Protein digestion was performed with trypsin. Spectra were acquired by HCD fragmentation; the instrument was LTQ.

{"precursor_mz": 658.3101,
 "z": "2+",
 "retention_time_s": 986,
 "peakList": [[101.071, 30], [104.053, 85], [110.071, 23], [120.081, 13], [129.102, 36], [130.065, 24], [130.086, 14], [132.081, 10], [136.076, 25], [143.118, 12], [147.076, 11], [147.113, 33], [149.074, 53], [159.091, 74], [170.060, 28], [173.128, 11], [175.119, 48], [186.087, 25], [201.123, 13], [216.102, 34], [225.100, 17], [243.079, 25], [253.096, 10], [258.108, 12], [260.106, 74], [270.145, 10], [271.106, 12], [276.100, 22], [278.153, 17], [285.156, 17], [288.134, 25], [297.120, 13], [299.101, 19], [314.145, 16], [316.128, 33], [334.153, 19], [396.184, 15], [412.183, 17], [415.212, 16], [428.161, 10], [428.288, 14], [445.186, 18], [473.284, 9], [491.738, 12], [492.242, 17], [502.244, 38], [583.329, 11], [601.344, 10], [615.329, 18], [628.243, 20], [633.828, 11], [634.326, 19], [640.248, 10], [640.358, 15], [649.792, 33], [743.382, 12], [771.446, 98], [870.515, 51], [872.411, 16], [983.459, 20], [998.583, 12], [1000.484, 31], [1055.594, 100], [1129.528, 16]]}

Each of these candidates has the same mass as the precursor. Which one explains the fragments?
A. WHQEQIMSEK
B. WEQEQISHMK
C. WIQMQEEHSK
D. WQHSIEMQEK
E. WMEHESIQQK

The answer is B. Compare the matched b and y ions: 2 for A, 9 for B, 2 for C, 2 for D and 2 for E.

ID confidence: 99%
Interpreted peaks: immonium Q at 101.071, immonium M at 104.053, immonium H at 110.071, y1-H2O at 129.102, y1-NH3 at 130.086, y1 at 147.113, immonium W at 159.091, y2 at 278.153, a2 at 288.134, b2 at 316.128, y3 at 415.212, y8-H2O 2+ at 491.738, y4 at 502.244, y5 at 615.329, parent-NH3 2+ at 649.792, y6 at 743.382, y8-NH3 at 983.459, y8 at 1000.484, y9 at 1129.528
Probably co-isolated: MQGQVIGQQAVR/2 at m/z 657.85, with y1 at 175.119, b2 at 260.106, b4 at 445.186, y4 at 473.284, y5 at 601.344, y7 at 771.446, y8 at 870.515, y10 at 1055.594